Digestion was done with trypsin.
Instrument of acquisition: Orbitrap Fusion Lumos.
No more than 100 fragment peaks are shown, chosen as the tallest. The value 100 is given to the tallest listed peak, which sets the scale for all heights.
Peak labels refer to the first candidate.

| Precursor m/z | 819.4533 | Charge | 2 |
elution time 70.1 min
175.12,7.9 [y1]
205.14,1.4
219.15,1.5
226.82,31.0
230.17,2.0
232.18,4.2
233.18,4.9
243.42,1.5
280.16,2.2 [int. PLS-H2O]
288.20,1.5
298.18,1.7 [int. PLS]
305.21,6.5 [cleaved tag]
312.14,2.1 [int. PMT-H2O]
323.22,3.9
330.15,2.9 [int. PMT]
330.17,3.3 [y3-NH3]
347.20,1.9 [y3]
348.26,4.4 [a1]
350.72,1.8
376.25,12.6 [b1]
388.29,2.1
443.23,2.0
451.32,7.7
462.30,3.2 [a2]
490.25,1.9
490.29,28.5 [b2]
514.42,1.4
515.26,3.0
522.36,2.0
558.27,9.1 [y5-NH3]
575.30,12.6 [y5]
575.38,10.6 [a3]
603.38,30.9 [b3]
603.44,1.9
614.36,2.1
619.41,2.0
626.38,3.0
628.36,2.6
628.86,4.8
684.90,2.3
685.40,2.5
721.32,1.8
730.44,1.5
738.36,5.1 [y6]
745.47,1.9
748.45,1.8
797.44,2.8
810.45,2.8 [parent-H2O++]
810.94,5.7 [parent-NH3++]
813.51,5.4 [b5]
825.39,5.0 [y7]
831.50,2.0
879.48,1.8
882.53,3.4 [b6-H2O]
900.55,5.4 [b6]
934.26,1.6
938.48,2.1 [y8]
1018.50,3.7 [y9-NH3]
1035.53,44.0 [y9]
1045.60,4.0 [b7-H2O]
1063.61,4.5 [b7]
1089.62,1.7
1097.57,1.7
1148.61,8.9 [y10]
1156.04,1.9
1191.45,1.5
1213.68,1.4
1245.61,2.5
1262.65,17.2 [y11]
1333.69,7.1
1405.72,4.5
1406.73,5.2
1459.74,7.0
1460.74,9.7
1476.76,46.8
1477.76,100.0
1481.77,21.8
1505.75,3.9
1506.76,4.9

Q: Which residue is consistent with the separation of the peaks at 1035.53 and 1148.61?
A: Between the peaks lies a gap of 113.08, matching leucine or isoleucine (L/I), for which the residue mass is 113.08.

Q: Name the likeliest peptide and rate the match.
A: (+304.21)-ANLPLSYPMTAR
Match confidence: high
Could also be: none close

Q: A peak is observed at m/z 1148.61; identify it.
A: m/z 1148.61 is assigned as y10, that is, the last 10 residues (LPLSYPMTAR), charge 1+.

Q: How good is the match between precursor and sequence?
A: By calculation the m/z is 819.4539, which means an error of -0.7 ppm.

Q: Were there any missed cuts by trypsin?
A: None.